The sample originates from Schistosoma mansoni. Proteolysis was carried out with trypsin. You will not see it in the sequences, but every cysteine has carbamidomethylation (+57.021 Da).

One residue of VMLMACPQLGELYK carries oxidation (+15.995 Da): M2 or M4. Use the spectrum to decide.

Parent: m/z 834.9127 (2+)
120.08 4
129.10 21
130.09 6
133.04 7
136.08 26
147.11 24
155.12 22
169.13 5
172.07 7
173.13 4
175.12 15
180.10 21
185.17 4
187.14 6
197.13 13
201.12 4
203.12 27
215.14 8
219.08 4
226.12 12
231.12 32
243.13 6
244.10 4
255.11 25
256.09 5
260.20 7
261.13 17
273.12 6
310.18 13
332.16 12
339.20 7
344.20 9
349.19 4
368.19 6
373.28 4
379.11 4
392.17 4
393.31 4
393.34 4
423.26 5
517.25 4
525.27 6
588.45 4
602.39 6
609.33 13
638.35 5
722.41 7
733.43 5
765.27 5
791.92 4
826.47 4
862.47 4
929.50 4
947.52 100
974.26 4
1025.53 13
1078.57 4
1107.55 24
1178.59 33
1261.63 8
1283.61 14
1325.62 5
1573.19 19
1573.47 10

The ion evidence from b2 at 231.12, b3 at 344.20 and y11 at 1325.62 matches a modified M4 and not a modification on M2. The modification is placed on M4, which gives VMLM[+15.9949]ACPQLGELYK.

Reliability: high
Ion assignments: 129.10 y1-H2O; 130.09 y1-NH3; 133.04 imm C(cam); 136.08 imm Y; 147.11 y1; 203.12 a2; 215.14 int. EL-CO; 219.08 int. M[+15.9949]A; 226.12 int. PQ; 231.12 b2; 243.13 int. EL; 261.13 int. LM[+15.9949]; 310.18 y2; 332.16 int. LM[+15.9949]A; 339.20 int. PQL; 344.20 b3; 379.11 int. M[+15.9949]AC; 392.17 int. MLM[+15.9949]; 423.26 y3; 525.27 int. PQLGE; 609.33 y5; 638.35 int. PQLGEL; 722.41 y6; 947.52 y8; 1107.55 y9; 1178.59 y10; 1261.63 y11-CH4SO; 1325.62 y11